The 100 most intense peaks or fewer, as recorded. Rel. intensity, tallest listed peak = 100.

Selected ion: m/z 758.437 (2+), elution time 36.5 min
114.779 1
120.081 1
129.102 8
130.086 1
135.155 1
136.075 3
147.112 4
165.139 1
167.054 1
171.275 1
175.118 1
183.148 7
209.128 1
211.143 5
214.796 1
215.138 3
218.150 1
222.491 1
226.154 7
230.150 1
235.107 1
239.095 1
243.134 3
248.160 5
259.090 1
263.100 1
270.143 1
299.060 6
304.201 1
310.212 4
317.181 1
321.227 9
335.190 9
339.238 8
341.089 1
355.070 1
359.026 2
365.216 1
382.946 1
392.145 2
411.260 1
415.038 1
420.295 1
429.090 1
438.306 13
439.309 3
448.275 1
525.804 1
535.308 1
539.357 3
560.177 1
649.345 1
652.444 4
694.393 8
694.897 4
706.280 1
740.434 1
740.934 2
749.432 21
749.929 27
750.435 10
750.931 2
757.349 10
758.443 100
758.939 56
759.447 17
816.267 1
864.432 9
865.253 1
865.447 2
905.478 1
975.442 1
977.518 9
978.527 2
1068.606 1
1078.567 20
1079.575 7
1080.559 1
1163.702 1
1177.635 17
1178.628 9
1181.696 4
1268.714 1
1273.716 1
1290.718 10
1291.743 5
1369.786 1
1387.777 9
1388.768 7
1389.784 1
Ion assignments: 147.11 = y1 +K; 248.16 = y2 +T; 335.19 = y3 +S; 448.28 = y4 +I; 535.31 = y5 +S; 649.35 = y6 +N; 864.43 = y8 +NT; 977.52 = y9 +I; 1078.57 = y10 +T; 1177.64 = y11 +V; 1290.72 = y12 +I; 1387.78 = y13 +P; 694.39 = y13++; 226.15 = b2 +KP; 339.24 = b3 +I; 438.31 = b4 +V; 539.36 = b5 +T; 652.44 = b6 +I; 1068.61 = b10; 1181.70 = b11 +I; 1268.71 = b12 +S; 1369.79 = b13 +T; 129.10 = y1-H2O; 130.09 = y1-NH3; 230.15 = y2-H2O; 317.18 = y3-H2O; 1273.72 = y12-NH3; 209.13 = b2-NH3; 321.23 = b3-H2O; 420.30 = b4-H2O; 525.80 = b10-H2O++; 749.43 = prec-H2O++; 749.93 = prec-NH3++; 758.44 = prec++; 183.15 = int PI-CO; 211.14 = int PI; 215.14 = int TI; 310.21 = int PIV; 411.26 = int PIVT; 439.31 = b4 iso1; 694.90 = y13++ iso1; 750.44 = prec-NH3++ iso1; 750.93 = prec-NH3++ iso2; 758.94 = prec++ iso1; 759.45 = prec++ iso2; 978.53 = y9 iso1; 1079.58 = y10 iso1
Candidates, best first:
1) KPIVTINTNSISTK 0.99
PTMs: none
Calculated monoisotopic mass: 1514.8668 Da
Explained intensity: 85%
Species: Homo sapiens
Residues whose order the peaks leave open: N7-T8

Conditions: Source organism: Homo sapiens. Proteolysis: trypsin. Fragment ions were generated by HCD.